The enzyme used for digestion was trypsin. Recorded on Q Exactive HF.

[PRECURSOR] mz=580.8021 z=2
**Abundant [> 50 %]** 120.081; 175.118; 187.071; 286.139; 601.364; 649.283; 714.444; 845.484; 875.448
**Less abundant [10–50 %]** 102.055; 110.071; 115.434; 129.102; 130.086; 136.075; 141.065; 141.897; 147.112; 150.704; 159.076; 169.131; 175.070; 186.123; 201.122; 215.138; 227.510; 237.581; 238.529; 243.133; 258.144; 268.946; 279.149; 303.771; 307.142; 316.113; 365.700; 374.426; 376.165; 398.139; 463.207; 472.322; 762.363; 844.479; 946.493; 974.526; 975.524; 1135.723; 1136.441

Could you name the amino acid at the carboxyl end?
R, that is, arginine.

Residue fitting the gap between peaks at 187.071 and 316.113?
The spacing of 129.042 matches glutamate (E), whose residue mass is 129.043.

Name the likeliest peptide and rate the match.
GEEMLEAILR, confident

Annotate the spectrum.
175.118 y1 +R, 472.322 y4 +AIL, 601.364 y5 +E, 714.444 y6 +L, 845.484 y7 +M, 974.526 y8 +E, 187.071 b2 +GE, 316.113 b3 +E, 159.076 a2, 102.055 imm(E), 975.524 y8 iso1
Probable co-eluting peptide: DGLLLWC(+57.02)QR (2+), giving 286.139 b3, 463.207 y3, 649.283 y4, 762.363 y5, 875.448 y6